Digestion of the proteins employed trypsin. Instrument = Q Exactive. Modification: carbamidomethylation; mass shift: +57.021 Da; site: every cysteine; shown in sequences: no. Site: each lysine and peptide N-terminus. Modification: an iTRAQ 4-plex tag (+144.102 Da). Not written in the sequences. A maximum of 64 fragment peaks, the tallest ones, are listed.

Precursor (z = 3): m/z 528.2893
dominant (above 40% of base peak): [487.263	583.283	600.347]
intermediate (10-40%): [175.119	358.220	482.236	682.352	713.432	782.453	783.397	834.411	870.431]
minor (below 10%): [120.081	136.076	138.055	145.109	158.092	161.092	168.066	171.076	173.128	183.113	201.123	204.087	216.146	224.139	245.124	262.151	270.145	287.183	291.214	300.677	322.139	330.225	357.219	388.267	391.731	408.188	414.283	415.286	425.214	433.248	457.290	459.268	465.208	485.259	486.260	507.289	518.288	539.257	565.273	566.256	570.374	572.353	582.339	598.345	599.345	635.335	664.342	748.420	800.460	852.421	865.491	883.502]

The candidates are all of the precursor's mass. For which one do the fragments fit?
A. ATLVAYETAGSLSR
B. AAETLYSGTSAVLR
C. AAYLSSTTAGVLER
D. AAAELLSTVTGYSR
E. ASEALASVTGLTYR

Answer D: AAAELLSTVTGYSR.

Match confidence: 0.99
Fragment matches: b4 = 487.263, b5 = 600.347, y5 = 583.283, y4 = 482.236, y8 = 870.431, y6 = 682.352, b3 = 358.220, b6 = 713.432, y7 = 783.397, b7-H2O = 782.453, y1 = 175.119, imm. Y = 136.076, a5 = 572.353, y2-NH3 = 245.124, LS-CO internal = 173.128, a4 = 459.268, b2 = 287.183, y3 = 425.214, LS internal = 201.123, b1 = 216.146, y5-NH3 = 566.256, y6-H2O = 664.342, y2 = 262.151, y8-H2O = 852.421, y1-NH3 = 158.092, y4-NH3 = 465.208, y5-H2O = 565.273, y3-NH3 = 408.188, b8-H2O = 883.502, tag ion = 145.109, LS-H2O internal = 183.113, a3 = 330.225, b5-H2O = 582.339, b7 = 800.460, TGY internal = 322.139